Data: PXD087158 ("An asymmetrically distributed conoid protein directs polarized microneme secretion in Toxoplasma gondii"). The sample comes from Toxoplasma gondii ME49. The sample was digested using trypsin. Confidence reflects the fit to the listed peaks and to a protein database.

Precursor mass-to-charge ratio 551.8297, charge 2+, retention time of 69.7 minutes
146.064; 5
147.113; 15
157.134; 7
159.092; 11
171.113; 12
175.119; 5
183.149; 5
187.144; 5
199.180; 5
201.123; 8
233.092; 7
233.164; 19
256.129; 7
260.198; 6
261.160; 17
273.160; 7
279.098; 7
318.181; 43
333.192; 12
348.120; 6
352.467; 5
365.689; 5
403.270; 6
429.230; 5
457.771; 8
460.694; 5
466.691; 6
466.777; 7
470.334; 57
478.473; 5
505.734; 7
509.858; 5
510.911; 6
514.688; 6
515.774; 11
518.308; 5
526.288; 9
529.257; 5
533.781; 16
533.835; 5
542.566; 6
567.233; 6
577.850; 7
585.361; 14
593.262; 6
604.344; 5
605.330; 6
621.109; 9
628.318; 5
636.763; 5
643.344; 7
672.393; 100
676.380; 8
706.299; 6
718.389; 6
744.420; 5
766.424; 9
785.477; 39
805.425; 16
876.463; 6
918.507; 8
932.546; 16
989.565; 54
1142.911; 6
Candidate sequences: {"LGFLSDPLLK": "99%"}
Mods: none; Molecular formula: C53H87N11O14; Monoisotopic mass: 1101.6434 Da; Cleavages seen: 8 of 9; Order taken from the database: P7-L8
Annotation: 672.39 is y_6+, 470.33 is y_4+, 989.57 is y_9+, 318.18 is b_3+, 785.48 is y_7+, 233.16 is internal FL-CO, 261.16 is internal FL, 932.55 is y_8+, 147.11 is y_1+, 585.36 is y_5+, 171.11 is b_2+, 457.77 is y_8-H2O++, 201.12 is internal LS, 466.78 is y_8++, 260.20 is y_2+